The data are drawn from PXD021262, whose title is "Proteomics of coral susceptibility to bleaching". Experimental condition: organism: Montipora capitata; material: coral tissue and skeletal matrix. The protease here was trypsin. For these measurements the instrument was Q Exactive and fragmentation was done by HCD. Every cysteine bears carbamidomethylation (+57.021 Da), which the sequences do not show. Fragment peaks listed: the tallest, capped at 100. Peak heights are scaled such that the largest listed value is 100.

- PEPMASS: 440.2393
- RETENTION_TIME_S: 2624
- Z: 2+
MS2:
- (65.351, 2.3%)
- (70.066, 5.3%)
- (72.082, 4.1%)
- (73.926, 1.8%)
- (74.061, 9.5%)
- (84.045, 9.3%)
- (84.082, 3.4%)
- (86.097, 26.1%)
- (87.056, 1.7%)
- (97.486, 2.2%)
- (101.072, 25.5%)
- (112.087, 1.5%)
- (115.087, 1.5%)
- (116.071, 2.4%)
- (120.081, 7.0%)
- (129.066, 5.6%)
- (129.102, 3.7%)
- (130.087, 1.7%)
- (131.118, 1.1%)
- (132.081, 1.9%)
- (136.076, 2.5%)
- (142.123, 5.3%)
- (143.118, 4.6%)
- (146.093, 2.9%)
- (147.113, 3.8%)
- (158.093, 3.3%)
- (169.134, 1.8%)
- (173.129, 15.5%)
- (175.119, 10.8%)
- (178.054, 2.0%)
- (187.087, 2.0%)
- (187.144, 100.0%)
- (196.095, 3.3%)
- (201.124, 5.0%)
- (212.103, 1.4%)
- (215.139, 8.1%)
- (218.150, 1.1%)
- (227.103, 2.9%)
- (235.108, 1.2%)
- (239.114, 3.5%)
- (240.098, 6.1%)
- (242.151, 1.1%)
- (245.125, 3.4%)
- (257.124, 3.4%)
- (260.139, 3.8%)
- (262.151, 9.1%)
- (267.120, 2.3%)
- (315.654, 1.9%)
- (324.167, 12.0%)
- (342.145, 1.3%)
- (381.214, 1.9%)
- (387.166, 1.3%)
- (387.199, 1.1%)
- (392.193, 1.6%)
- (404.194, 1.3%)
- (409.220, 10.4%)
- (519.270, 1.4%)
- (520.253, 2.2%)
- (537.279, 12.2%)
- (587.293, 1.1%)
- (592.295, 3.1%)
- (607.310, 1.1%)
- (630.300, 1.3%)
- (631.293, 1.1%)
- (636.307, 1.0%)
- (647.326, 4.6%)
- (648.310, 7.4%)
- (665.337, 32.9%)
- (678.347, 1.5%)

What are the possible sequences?
  TIQQFSR	0.95

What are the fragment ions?
175.119 is y1+ +R; 262.151 is y2+ +S; 409.220 is y3+ +F; 537.279 is y4+ +Q; 665.337 is y5+ +Q; 215.139 is b2+ +TI; 158.093 is y1-NH3+; 245.125 is y2-NH3+; 392.193 is y3-NH3+; 519.270 is y4-H2O+; 520.253 is y4-NH3+; 260.139 is y4-H2O++; 647.326 is y5-H2O+; 648.310 is y5-NH3+; 324.167 is y5-H2O++; 74.061 is a1+; 187.144 is a2+; 235.108 is internal FS; 242.151 is internal IQ; 257.124 is internal QQ; 404.194 is internal QQF; 84.045 is imm(Q-NH3); 86.097 is imm(L/I); 101.072 is imm(Q); 112.087 is imm(R-NH3); 120.081 is imm(F)

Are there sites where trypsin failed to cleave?
There are none.